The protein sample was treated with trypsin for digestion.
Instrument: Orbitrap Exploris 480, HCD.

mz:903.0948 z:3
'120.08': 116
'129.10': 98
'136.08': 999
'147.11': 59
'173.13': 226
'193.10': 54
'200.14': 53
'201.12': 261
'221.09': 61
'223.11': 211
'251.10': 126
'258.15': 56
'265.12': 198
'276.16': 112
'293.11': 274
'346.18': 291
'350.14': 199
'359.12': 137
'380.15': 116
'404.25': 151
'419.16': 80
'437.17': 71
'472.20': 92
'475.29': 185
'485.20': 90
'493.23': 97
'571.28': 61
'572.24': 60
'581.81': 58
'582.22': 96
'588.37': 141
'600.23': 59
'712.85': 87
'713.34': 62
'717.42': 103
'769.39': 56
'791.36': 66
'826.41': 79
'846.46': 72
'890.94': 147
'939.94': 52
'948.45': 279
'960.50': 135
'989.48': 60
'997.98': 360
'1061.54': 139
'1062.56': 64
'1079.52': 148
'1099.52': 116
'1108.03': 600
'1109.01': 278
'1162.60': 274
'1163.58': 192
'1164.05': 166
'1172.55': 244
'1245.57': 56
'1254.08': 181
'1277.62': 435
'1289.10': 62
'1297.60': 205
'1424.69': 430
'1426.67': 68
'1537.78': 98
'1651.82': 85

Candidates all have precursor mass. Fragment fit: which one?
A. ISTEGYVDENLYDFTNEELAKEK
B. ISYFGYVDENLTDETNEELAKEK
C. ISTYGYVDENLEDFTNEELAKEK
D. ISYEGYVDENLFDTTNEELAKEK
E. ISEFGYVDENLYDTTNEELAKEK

Selected: D, ISYEGYVDENLFDTTNEELAKEK. b and y ions that find a matching peak: 12 for A, 13 for B, 12 for C, 28 for D and 15 for E.

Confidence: firm
Peak labels:
120.08	immonium F
129.10	y1-H2O+
136.08	immonium Y
147.11	y1+
173.13	a2+
193.10	int GY-CO
200.14	int AK
201.12	b2+
221.09	int GY
223.11	int SY-CO
251.10	int SY
258.15	y2-H2O+
265.12	int YE-CO
276.16	y2+
293.11	int YE
346.18	b3-H2O+
350.14	int YEG
359.12	int DEN
380.15	int SYE
404.25	y3+
437.17	int SYEG
472.20	int DENL
475.29	y4+
493.23	b4+
581.81	y10++
588.37	y5+
712.85	y12++
717.42	y6+
769.39	y13++
826.41	y14++
846.46	y7+
890.94	y15++
939.94	y16-NH3++
948.45	y16++
960.50	y8+
989.48	y17-NH3++
997.98	y17++
1061.54	y9+
1079.52	y18++
1099.52	y19-NH3++
1108.03	y19++
1162.60	y10+
1164.05	y20-NH3++
1172.55	y20++
1245.57	y21-NH3++
1254.08	y21++
1277.62	y11+
1297.60	y22++
1424.69	y12+
1537.78	y13+
1651.82	y14+